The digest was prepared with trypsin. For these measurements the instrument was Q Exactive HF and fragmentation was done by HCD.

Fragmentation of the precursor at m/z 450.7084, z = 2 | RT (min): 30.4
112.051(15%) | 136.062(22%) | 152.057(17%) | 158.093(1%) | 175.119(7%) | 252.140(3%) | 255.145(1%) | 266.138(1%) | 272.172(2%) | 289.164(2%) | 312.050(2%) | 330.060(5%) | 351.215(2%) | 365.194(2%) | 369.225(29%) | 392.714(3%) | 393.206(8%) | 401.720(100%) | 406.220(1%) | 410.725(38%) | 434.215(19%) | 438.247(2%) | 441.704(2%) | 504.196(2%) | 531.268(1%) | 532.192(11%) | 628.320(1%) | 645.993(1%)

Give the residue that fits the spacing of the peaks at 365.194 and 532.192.
A difference of 166.998 is observed; it matches serine (S) with phosphorylation, residue mass 166.998.

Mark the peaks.
175.119 y1 +R | 272.172 y2 +P | 369.225 y3 +P | 365.194 b3 +(pyro)-QPR | 532.192 b4 +S(ph) | 158.093 y1-NH3 | 255.145 y2-NH3 | 351.215 y3-H2O | 438.247 y4-H3PO4 | 434.215 b4-H3PO4 | 531.268 b5-H3PO4 | 266.138 b5-H3PO4++ | 628.320 b6-H3PO4 | 504.196 a4 | 401.720 p-H3PO4++ | 441.704 p-H2O++

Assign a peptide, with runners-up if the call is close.
(pyro)-QPRS(ph)PPR
Certainty: firm, 99%

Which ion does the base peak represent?
m/z 401.720: p-H3PO4++, the whole peptide after loss of phosphoric acid.